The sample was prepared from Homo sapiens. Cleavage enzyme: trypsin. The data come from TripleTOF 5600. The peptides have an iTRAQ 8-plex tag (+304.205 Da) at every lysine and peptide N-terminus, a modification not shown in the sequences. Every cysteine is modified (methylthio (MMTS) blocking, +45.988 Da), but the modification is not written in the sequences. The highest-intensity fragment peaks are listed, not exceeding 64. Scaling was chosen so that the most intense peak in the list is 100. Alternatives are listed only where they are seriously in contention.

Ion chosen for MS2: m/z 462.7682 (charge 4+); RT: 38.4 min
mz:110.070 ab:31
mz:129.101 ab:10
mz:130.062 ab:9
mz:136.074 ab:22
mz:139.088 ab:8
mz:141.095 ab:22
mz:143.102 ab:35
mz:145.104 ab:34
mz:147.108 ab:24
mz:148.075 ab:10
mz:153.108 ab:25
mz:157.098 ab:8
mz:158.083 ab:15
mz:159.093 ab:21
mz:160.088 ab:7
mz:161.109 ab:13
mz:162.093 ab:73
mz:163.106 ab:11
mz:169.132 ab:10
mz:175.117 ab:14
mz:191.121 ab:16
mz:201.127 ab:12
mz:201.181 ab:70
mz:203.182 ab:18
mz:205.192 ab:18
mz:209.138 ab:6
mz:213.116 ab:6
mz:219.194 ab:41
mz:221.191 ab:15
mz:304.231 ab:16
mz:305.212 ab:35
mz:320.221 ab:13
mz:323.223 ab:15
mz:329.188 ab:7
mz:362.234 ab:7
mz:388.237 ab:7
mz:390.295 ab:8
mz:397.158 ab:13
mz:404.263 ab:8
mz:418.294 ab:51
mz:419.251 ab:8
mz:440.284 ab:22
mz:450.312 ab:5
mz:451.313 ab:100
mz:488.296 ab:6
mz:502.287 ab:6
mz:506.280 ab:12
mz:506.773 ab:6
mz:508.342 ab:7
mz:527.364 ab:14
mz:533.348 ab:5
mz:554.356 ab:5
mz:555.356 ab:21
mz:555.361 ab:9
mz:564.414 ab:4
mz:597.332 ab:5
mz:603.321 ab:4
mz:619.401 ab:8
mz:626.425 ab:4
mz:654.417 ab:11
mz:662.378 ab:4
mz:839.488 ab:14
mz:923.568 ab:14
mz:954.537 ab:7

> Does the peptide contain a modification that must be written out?
None.

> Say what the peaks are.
[(451.313, "y_1"), (418.294, "b_1"), (305.212, "whole tag"), (110.070, "immonium H"), (555.356, "b_2"), (159.093, "immonium W"), (527.364, "a_2"), (506.280, "b_6^2+"), (654.417, "b_3"), (419.251, "y_5^2+"), (390.295, "a_1"), (954.537, "b_5"), (626.425, "a_3")]

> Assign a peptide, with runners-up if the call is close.
* IHVWNGESGIK (prob. 98%)

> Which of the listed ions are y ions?
y1 and y5.

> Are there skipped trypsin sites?
No.